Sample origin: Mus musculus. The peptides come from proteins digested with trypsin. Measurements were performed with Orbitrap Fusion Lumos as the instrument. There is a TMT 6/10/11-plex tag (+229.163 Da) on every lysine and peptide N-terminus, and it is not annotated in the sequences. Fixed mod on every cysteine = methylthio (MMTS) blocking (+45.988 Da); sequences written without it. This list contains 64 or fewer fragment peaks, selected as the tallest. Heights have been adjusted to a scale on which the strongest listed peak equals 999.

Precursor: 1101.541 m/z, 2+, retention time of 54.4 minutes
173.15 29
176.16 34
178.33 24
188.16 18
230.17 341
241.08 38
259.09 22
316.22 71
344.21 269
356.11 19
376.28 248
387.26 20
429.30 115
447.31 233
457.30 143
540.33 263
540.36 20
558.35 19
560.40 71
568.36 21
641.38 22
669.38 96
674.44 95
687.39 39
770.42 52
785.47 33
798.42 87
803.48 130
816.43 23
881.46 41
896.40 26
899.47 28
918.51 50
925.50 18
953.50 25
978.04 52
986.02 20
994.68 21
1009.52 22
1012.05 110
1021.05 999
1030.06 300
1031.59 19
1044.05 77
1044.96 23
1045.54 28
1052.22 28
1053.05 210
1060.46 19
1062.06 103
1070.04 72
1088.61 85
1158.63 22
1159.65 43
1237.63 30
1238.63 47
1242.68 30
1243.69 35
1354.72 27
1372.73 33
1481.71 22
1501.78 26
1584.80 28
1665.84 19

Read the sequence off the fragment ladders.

The neutral mass of the precursor (m/z 1101.541, 2+) is 2201.067 Da.

In the y series, reading runs from the C-terminus and begins at water plus a proton (19.018):
y1 376.28: +357.26 = K(+229.16)
y2 447.31: +71.03 = A
y3 560.40: +113.09 = L/I
y4 674.44: +114.04 = N
y5 803.48: +129.04 = E
y6 918.51: +115.03 = D
y7 1031.59: +113.08 = L/I
y8 1088.61: +57.02 = G
y9 1159.65: +71.04 = A
Last y -> MH+ (whole peptide): 1042.42 = a stretch that the mass alone does not identify

b ions in order from the N-terminus, measured from a proton (1.007):
b1 344.21: +343.20 = N with the terminal +229.16
b2 457.30: +113.09 = L/I
b? 896.40: +439.10 = a stretch that the mass alone does not identify

Across the two ladders, b 896.40 to the complement of y 1159.65: 147.03 = M(+15.99)

Result: NL<gap 439.10>M[+15.9949]AGLDENLAK, incomplete where a mass is shown. Mass does not tell L from I, so L stands for either.

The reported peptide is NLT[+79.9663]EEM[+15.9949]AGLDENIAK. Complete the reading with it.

The gap of 439.10 is T[+79.9663]EE, calculated 439.099.
Peptide mass: 2201.069 Da (calculated).

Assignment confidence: 0.99
Identified fragments: intact tag (230.17), a1 (316.22), b1 (344.21), y1 (376.28), a2 (429.30), y2 (447.31), b2 (457.30), b3-H3PO4 (540.33), y3 (560.40), b4-H3PO4 (669.38), y4 (674.44), y5-H2O (785.47), b5-H3PO4 (798.42), y5 (803.48), b5 (896.40), y6 (918.51), y7 (1031.59), y8 (1088.61), y9 (1159.65), y10-CH4SO (1242.68), y10-CH4SO iso1 (1243.69)